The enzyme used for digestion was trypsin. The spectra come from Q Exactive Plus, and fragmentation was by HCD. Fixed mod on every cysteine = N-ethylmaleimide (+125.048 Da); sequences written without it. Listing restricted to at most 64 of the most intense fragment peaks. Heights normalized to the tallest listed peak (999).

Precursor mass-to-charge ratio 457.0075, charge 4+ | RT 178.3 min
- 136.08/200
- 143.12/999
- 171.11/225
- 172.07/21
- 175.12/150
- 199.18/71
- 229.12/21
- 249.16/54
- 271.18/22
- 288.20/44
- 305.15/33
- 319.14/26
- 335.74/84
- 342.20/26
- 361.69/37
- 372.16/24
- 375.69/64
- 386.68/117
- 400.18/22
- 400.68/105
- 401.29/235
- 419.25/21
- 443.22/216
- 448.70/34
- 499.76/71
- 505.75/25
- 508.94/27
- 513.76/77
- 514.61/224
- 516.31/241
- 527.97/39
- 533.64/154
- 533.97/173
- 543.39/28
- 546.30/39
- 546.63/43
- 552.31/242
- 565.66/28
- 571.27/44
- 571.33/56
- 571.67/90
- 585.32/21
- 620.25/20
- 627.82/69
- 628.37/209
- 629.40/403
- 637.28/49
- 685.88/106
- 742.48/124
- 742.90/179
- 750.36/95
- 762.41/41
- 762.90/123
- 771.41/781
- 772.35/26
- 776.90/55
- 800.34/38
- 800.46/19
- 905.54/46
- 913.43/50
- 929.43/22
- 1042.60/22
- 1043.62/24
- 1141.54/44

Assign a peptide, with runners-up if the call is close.
GIIGNDGRHYILDLLR
Confidence in the match: very strong

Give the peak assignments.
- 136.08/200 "immonium Y"
- 143.12/999 "a2"
- 171.11/225 "b2"
- 172.07/21 "int. GN"
- 175.12/150 "y1"
- 199.18/71 "?"
- 229.12/21 "int. LD"
- 249.16/54 "?"
- 271.18/22 "y2-17"
- 288.20/44 "y2"
- 305.15/33 "?"
- 319.14/26 "?"
- 335.74/84 "?"
- 342.20/26 "int. ILD"
- 361.69/37 "?"
- 372.16/24 "?"
- 375.69/64 "?"
- 386.68/117 "?"
- 400.18/22 "int. IGND"
- 400.68/105 "?"
- 401.29/235 "y3"
- 419.25/21 "y10^3"
- 443.22/216 "?"
- 448.70/34 "?"
- 499.76/71 "?"
- 505.75/25 "?"
- 508.94/27 "?"
- 513.76/77 "?"
- 514.61/224 "y13^3"
- 516.31/241 "y4"
- 527.97/39 "?"
- 533.64/154 "?"
- 533.97/173 "?"
- 543.39/28 "?"
- 546.30/39 "?"
- 546.63/43 "?"
- 552.31/242 "y14^3"
- 565.66/28 "?"
- 571.27/44 "?"
- 571.33/56 "?"
- 571.67/90 "?"
- 585.32/21 "?"
- 620.25/20 "?"
- 627.82/69 "?"
- 628.37/209 "y10^2"
- 629.40/403 "y5"
- 637.28/49 "?"
- 685.88/106 "y11^2"
- 742.48/124 "y6"
- 742.90/179 "y12^2"
- 750.36/95 "?"
- 762.41/41 "y13-18^2"
- 762.90/123 "y13-17^2"
- 771.41/781 "y13^2"
- 772.35/26 "?"
- 776.90/55 "?"
- 800.34/38 "?"
- 800.46/19 "?"
- 905.54/46 "y7"
- 913.43/50 "?"
- 929.43/22 "?"
- 1042.60/22 "y8"
- 1043.62/24 "?"
- 1141.54/44 "?"

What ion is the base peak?
The ion a2 accounts for m/z 143.12: the first 2 residues (GI), charge 1+, minus CO.

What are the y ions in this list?
y1, y2, y3, y4, y5, y6, y7, y8, y10, y11, y12, y13 and y14.